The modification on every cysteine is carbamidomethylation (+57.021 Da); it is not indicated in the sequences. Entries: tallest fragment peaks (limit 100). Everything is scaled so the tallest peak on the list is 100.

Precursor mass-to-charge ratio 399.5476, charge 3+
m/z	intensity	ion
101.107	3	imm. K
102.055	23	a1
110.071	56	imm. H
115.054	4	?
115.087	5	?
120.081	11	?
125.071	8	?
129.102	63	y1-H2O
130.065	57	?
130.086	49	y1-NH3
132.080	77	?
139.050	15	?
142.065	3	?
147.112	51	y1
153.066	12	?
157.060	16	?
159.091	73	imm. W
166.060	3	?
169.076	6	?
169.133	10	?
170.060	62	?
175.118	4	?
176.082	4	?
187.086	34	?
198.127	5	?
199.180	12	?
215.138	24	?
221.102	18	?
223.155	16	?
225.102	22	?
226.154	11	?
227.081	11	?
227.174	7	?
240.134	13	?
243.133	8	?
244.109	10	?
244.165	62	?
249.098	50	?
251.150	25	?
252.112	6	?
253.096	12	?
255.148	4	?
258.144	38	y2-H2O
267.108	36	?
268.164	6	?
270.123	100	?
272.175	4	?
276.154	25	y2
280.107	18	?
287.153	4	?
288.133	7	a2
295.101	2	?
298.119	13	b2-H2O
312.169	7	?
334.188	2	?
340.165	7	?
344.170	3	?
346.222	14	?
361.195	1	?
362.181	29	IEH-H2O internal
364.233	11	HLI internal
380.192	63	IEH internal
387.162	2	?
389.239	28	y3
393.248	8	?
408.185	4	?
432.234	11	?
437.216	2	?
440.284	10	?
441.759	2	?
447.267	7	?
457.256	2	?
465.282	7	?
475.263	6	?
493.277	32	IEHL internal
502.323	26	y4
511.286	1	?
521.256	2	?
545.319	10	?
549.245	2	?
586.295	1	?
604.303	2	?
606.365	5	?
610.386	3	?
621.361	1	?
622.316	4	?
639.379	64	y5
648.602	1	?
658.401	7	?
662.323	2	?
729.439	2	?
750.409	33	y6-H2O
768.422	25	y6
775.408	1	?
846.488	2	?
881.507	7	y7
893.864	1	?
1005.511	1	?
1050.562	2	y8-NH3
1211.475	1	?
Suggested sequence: EWIEHLIEK
Probability correct: 99%
Backbone bonds with an ion: 7 of 8
Protein: ABC transporter domain-containing protein (HMPREF9195_02079, A0AA87NKK6)
Measured neutral mass: 1195.621 Da
Residues whose order the peaks leave open: E1-W2

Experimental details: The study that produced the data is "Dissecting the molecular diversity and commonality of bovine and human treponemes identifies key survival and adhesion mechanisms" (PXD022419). The sample: material: cell pellet. Proteolytic enzyme: trypsin. The instrument was Q Exactive.